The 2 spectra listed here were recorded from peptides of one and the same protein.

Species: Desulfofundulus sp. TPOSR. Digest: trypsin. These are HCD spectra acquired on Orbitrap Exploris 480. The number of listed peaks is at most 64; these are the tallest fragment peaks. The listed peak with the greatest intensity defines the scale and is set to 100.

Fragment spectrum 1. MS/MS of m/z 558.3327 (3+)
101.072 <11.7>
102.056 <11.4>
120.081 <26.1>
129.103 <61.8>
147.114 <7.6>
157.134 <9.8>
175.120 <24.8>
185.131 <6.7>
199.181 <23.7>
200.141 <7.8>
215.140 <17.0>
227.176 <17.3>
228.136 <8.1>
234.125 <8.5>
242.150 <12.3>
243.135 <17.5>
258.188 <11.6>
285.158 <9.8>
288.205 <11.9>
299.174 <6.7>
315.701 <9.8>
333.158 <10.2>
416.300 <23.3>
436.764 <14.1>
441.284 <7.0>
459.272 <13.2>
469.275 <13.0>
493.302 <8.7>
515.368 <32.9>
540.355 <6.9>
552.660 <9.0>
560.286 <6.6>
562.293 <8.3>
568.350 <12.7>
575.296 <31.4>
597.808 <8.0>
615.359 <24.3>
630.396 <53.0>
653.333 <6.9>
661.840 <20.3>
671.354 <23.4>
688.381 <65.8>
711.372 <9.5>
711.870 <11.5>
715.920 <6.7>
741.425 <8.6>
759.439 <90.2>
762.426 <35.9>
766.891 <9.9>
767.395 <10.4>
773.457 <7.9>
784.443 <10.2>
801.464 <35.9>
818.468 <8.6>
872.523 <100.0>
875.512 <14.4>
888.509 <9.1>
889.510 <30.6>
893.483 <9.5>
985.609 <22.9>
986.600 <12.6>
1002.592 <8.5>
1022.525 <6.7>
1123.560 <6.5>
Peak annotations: y_1+ +R (175.120), y_2+ +I (288.205), y_3+ +K (416.300), y_4+ +V (515.368), y_4++ (258.188), y_5+ +D (630.396), y_5++ (315.701), y_6+ +E (759.439), y_7+ +L (872.523), y_7++ (436.764), y_8+ +L (985.609), y_12++ (715.920), b_5+ (575.296), b_6+ +L (688.381), b_7+ +L (801.464), y_3-NH3++ (200.141), y_6-H2O+ (741.425), b_6-NH3+ (671.354), b_7-NH3+ (784.443), precursor-NH3+++ (552.660), internal-LL-CO (199.181), internal-LE-CO (215.140), internal-LL (227.176), internal-NL (228.136), internal-LE (243.135), internal-NFA (333.158), immonium E (102.056), immonium F (120.081)
Top hit: KNFANLLLEDVKIR, 0.99
Probably co-isolated: LAGGVAVIQVGAATETEMKEKK (4+, m/z 558.31): y_1+ (147.114), b_2+ (185.131), b_3+ (242.150), b_4+ (299.174), b_7+ (568.350), y_7+ (893.483), y_8+ (1022.525)

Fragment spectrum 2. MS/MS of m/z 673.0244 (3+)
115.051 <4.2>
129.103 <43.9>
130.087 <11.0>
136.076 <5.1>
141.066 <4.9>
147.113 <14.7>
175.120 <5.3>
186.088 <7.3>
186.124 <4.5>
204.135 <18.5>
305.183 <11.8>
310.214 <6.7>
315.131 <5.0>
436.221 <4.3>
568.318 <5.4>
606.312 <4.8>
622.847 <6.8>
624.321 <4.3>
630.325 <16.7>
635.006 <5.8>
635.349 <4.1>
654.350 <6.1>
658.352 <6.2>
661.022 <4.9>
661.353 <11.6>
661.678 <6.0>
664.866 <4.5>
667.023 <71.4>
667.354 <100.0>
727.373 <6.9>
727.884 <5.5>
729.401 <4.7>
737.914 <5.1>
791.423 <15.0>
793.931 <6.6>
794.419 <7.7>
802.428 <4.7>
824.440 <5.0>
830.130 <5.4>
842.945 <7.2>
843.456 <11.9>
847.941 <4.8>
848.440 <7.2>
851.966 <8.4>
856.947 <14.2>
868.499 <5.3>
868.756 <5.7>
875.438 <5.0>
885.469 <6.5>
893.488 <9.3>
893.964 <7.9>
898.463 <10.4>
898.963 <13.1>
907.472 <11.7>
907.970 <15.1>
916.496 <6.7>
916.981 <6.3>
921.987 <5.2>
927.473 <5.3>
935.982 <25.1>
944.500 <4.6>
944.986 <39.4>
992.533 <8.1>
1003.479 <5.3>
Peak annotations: y_1+ +K (147.113), y_2+ +G (204.135), y_3+ +T (305.183), y_4+ +M (436.221), y_12++ (737.914), y_13++ +E (802.428), y_14++ +V (851.966), y_15++ +E (916.496), y_16+++ +A (635.006), b_2+ +GG (115.051), b_3+ +A (186.088), b_4+ +E (315.131), b_11++ (606.312), b_13++ +LE (727.373), b_14++ +K (791.423), b_15++ +M (856.947), b_16++ +T (907.472), b_17++ +G (935.982), y_1-H2O+ (129.103), y_1-NH3+ (130.087), y_2-H2O+ (186.124), y_12-NH3++ (729.401), y_13-NH3++ (793.931), y_14-NH3++ (843.456), y_15-NH3++ (907.970), b_12-NH3++ (654.350), b_15-H2O++ (847.941), b_15-NH3++ (848.440), b_16-H2O++ (898.463), b_16-NH3++ (898.963), b_17-NH3++ (927.473), precursor-H2O+++ (667.023), precursor-NH3+++ (667.354)
Top hit: GGAEVENLRRELEKMTGK, 0.99

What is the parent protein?
Small ribosomal subunit protein uS3 (rpsC, A0A1M6G884, Desulfofundulus thermosubterraneus).

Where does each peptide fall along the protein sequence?
KNFANLLLEDVKIR (27-40), GGAEVENLRRELEKMTGK (80-97).

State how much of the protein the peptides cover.
In residues: 32 of 229, or 14%.